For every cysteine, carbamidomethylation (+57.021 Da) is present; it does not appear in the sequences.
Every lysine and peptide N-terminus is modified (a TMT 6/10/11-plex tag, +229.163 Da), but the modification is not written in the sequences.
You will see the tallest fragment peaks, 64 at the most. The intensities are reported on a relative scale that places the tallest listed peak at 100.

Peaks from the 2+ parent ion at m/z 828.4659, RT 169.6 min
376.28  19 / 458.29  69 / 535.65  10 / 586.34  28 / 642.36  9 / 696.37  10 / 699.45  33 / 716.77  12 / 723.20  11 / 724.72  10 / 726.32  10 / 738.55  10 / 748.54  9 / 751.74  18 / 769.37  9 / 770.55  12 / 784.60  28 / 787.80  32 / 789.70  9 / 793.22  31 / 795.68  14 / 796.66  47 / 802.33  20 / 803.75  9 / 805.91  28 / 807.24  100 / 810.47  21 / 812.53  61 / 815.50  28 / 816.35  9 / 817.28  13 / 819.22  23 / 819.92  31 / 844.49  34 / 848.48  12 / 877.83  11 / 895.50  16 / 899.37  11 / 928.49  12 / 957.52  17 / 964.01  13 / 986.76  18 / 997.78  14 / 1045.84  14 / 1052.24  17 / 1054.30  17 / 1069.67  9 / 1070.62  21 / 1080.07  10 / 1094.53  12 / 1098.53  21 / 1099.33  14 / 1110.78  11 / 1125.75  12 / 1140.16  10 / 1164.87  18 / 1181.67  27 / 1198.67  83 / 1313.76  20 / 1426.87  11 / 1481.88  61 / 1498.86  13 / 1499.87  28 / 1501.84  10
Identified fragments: [(458.29, "b2"), (586.34, "b3"), (642.36, "y5-NH3"), (699.45, "b4"), (769.37, "y6-H2O"), (784.60, "a5"), (812.53, "b5"), (819.92, "precursor-H2O^2"), (844.49, "y7"), (957.52, "y8"), (1070.62, "y9"), (1125.75, "b8"), (1181.67, "y10-NH3"), (1198.67, "y10"), (1313.76, "y11"), (1481.88, "b11")]
Best match: LDQLLGQQQLDR [0.50]; else LDQILGQQQLDR [0.50]
Mass alone cannot separate the I and L versions.

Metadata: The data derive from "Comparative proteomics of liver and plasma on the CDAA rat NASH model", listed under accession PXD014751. Organism: Rattus norvegicus. Recorded for this sample: strain: Han Wistar (RjHan:WI); time: 12 weeks on diet; diet: CDAA and CSAA animals mixed in one TMT plex. Digestion was done with trypsin. Spectra were recorded on Orbitrap Fusion Lumos using CID fragmentation. Fragment m/z values are accurate only to about 0.5.